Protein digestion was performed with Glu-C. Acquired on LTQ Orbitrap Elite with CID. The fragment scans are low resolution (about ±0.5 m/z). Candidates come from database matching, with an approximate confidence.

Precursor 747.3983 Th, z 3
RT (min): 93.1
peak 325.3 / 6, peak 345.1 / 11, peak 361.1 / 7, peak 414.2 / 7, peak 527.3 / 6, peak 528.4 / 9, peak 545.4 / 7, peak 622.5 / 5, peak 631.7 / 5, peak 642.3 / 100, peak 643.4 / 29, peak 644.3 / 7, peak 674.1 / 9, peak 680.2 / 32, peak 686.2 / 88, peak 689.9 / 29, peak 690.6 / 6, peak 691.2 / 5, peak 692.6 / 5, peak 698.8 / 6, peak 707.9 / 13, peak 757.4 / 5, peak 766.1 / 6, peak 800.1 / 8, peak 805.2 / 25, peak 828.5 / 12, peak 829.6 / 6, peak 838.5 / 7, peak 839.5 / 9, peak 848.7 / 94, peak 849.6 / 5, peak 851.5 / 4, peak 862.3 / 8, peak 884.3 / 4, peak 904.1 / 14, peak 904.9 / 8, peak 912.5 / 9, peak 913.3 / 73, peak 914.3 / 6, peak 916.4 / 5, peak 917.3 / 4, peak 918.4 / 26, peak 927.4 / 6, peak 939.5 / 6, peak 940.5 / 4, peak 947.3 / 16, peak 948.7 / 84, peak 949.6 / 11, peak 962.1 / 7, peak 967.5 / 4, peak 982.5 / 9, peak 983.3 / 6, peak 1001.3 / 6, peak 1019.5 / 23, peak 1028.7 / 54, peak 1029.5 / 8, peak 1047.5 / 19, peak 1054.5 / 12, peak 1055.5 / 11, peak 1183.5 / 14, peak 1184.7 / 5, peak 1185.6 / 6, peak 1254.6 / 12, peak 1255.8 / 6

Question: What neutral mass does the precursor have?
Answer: In daltons, 2239.173, from (m/z − 1.00728) × 3.

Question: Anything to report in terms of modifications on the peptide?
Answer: Yes. Modification(s): carbamidomethylation on C3.

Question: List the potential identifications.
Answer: ALC[Carbamidomethyl]AESETPLIKVADPKVLGE
Probability correct: 99%

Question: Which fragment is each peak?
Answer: 642.3 y6 | 757.4 y7 | 828.5 y8 | 927.4 y9 | 689.9 y13^2 | 805.2 y15^2 | 913.3 y17^2 | 948.7 y18^2 | 1028.7 y19^2 | 686.2 y19^3 | 345.1 b3 | 862.3 b8 | 1185.6 b11 | 800.1 b15^2 | 912.5 b17^2 | 962.1 b18^2 | 1047.5 b20^2 | 1019.5 y19-H2O^2 | 1054.5 b10-H2O | 839.5 b16-H2O^2 or y16-H2O^2 | 848.7 y16^2 or b16^2 | 643.4 y6+i | 829.6 y8+i

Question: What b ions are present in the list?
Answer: b3, b8, b11, b15, b17, b18 and b20.